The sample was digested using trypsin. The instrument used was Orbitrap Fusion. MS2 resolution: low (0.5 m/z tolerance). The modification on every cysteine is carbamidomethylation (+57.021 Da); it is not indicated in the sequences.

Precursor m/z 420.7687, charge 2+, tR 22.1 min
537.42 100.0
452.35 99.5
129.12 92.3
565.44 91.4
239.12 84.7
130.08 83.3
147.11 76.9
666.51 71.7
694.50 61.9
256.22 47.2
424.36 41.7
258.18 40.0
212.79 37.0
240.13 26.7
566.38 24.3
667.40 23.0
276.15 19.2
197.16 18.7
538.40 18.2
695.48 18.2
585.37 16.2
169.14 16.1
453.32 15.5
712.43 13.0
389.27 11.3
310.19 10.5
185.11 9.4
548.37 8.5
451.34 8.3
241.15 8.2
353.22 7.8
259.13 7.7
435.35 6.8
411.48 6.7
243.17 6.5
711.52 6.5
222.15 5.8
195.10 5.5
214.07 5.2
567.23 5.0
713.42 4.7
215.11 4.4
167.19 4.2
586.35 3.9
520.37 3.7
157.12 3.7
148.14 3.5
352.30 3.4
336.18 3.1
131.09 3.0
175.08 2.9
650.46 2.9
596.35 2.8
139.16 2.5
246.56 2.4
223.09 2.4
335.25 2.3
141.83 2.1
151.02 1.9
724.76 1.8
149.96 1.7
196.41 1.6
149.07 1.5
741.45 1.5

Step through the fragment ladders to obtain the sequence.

The neutral mass calculated from the precursor m/z 420.7687 and charge 2+ is 839.523 Da.

From a start of water plus a proton (19.018), the y ions read from the C-terminal end:
y1 147.11: +128.09 = K/Q
y2 276.15: +129.04 = E
y3 389.27: +113.12 = L/I
y5 585.37: +196.10 = a mass that would fit P + V
y6 741.45: +156.08 = R
From the last y ion to the intact peptide (MH+): 99.08 = V

b series, read from the N-terminus, beginning at a proton (1.007):
b2 256.22: +255.21 = a mass that would fit R + V
b3 353.22: +97.00 = P
b4 452.35: +99.13 = V
b5 565.44: +113.09 = L/I
b6 694.50: +129.06 = E
Subtract the last b ion from the whole peptide (MH+, less water): 128.02 = K/Q

The match is VRPVLEK (calculated mass 839.523 Da). The ladders do not distinguish L from I or K from Q.

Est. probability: 0.99
Peak assignments: y1-H2O = 129.12 | y1 = 147.11 | b2-NH3 = 239.12 | b2 = 256.22 | y2 = 276.15 | b3-H2O = 335.25 | b3-NH3 = 336.18 | b3 = 353.22 | y3 = 389.27 | b4-NH3 = 435.35 | b4 = 452.35 | b4 M+1 = 453.32 | b5-NH3 = 548.37 | b5 = 565.44 | b5 M+1 = 566.38 | y5 = 585.37 | y5 M+1 = 586.35 | b6 = 694.50 | b6 M+1 = 695.48 | y6 = 741.45